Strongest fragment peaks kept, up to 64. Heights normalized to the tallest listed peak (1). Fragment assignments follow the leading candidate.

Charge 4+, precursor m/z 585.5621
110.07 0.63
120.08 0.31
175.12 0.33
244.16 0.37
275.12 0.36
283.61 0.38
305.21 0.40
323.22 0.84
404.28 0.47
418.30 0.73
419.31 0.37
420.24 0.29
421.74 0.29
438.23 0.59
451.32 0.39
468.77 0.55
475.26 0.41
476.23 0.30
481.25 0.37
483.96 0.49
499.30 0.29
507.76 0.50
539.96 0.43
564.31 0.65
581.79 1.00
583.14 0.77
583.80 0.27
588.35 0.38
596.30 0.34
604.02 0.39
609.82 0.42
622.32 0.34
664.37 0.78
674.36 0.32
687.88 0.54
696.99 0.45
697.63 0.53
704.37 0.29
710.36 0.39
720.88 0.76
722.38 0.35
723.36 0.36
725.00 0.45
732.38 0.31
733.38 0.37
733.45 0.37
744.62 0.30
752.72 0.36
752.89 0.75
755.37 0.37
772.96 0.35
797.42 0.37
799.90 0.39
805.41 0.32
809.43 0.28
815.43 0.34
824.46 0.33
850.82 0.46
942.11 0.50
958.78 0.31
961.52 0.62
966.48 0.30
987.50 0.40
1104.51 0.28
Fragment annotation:
175.12 → y1 +R
499.30 → y4 +PVQ
581.79 → y9²⁺
752.89 → y12²⁺ +TLQ
809.43 → y13²⁺ +L
539.96 → y13³⁺
418.30 → b1 +[+304.2071]-I
722.38 → b4 +C[+57.0215]GS
799.90 → b11²⁺
824.46 → y7-CH4SO
961.52 → y8-CH4SO
720.88 → y12-CH4SO²⁺
704.37 → b4-H2O
110.07 → H immonium
305.21 → tag ion
Sequence: [+304.2071]-IC[+57.0215]GSLTLQHHM[+15.9949]LEPVQR, highly likely
Elemental formula: C94[13C]7H168N28[15N]2O29S2
Intensity explained: 27%
Cleavages seen: 7 of 16
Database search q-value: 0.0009
Protein match: FYVE, RhoGEF and PH domain-containing protein 4 (FGD4, Q96M96)
Residues: 335-351
Species: Homo sapiens
Order not fixed by the main ion series: C2-S4, T6-Q8, H9-M11, L12-E13, P14-Q16

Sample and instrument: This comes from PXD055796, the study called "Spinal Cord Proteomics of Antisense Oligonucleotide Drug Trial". The analysed material came from Homo sapiens. Recorded for this sample: run type: fraction series; material: spinal cord tissue; extract: high-pH reversed-phase peptide fraction; fraction: 05. The protease used was trypsin. The peptide ions were fragmented by HCD; the mass spectrometer was Orbitrap Astral.